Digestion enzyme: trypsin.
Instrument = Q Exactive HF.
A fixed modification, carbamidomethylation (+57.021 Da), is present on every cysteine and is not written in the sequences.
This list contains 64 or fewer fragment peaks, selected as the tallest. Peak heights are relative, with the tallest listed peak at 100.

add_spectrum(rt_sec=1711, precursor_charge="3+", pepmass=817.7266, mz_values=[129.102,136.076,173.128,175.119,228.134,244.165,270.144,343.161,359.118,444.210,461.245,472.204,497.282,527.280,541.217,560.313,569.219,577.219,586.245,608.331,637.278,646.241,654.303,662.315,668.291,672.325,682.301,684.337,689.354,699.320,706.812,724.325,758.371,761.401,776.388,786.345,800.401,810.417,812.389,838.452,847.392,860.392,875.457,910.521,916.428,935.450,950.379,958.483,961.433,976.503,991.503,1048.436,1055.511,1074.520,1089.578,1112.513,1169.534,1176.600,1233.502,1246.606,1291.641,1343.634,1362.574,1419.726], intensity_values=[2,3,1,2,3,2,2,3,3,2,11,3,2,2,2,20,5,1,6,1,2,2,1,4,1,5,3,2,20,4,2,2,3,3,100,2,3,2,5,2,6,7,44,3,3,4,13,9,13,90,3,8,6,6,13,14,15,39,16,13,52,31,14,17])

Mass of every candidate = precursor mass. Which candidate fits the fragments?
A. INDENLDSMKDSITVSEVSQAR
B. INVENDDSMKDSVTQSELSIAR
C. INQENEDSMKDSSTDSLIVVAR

INDENLDSMKDSITVSEVSQAR, listed as A. Matched fragment ions of the b and y series: 19 for A, 5 for B and 5 for C.

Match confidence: 99%
Fragment annotation:
mz,ion
776.388,y7
976.503,y9
1291.641,y12
875.457,y8
1176.600,y11
689.354,y6
560.313,y5
1419.726,y13
1169.534,y21^2+
1112.513,y20^2+
1362.574,b12
1089.578,y10
461.245,y4
958.483,y9-H2O
586.245,b5
672.325,y6-NH3
569.219,b5-NH3
699.320,b6
472.204,b4
682.301,b6-NH3
359.118,internal NDE
228.134,b2
758.371,y7-H2O
343.161,b3
444.210,a4
810.417,y15-H2O^2+
175.119,y1